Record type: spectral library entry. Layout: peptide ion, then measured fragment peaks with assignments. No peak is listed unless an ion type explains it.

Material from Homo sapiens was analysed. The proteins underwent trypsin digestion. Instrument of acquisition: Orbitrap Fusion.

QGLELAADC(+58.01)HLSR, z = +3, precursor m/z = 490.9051
1) 110.072;0.601 imm(H)
2) 157.134;0.195 int LA-CO
3) 158.094;0.142 a2
4) 168.078;0.328 b2-H2O
5) 175.120;0.561 y1
6) 185.130;0.200 int LA
7) 186.089;0.158 b2
8) 187.073;0.156 int AD
9) 215.140;0.530 int LE-CO
10) 243.135;0.455 int LE
11) 251.150;0.161 int HL
12) 256.653;0.524 y4^2
13) 258.110;0.284 int AAD
14) 262.153;0.731 y2
15) 281.164;0.160 b3-H2O
16) 282.147;0.285 b3-NH3
17) 299.084;0.171 int C(+58.01)H
18) 328.647;0.136 y5-NH3^2
19) 337.161;0.628 y5^2
20) 375.238;1.000 y3
21) 394.674;0.478 y6^2
22) 410.206;0.525 b4-H2O
23) 430.193;0.783 y7^2
24) 465.711;0.448 y8^2
25) 512.297;0.688 y4
26) 523.289;0.253 b5-H2O
27) 577.772;0.136 y10-H2O^2
28) 594.328;0.195 b6-H2O
29) 673.310;0.906 y5
30) 771.319;0.184 y6-NH3
31) 788.338;0.898 y6
32) 859.384;0.581 y7
33) 930.420;0.441 y8
Posterior probability: 99%

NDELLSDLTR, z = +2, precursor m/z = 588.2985
1) 230.079;0.802 b2
2) 359.124;0.533 b3
3) 389.251;0.475 y3
4) 591.314;0.962 y5
5) 704.404;1.000 y6
Posterior probability: 99%

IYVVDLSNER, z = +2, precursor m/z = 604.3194
1) 136.076;0.420 imm(Y)
2) 171.149;0.080 int VV-CO
3) 175.120;0.168 y1
4) 199.146;0.041 int VV
5) 201.125;0.061 int LS
6) 235.145;0.083 int YV-CO
7) 249.161;1.000 a2
8) 263.140;0.067 int YV
9) 277.156;0.776 b2
10) 376.226;0.154 b3
11) 505.239;0.220 y4
12) 618.324;0.525 y5
13) 733.353;0.681 y6
14) 832.421;0.836 y7
15) 931.489;0.989 y8
16) 1094.556;0.223 y9
Posterior probability: 99%

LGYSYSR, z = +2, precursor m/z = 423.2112
1) 112.087;0.038 imm(R-NH3)
2) 136.076;0.742 imm(Y)
3) 143.118;0.094 a2
4) 158.093;0.062 y1-NH3
5) 171.113;0.137 b2
6) 175.119;0.223 y1
7) 193.097;0.068 int GY-CO
8) 221.091;0.034 int GY
9) 223.108;0.105 int YS-CO
10) 245.125;0.116 y2-NH3
11) 251.103;0.076 int YS
12) 262.152;0.050 y2
13) 308.126;0.049 int GYS
14) 408.191;0.064 y3-NH3
15) 425.216;0.185 y3
16) 494.237;0.041 y4-H2O
17) 512.249;0.646 y4
18) 657.305;0.036 y5-H2O
19) 675.314;0.385 y5
20) 714.323;0.064 y6-H2O
21) 715.311;0.067 y6-NH3
22) 732.335;1.000 y6
Posterior probability: 99%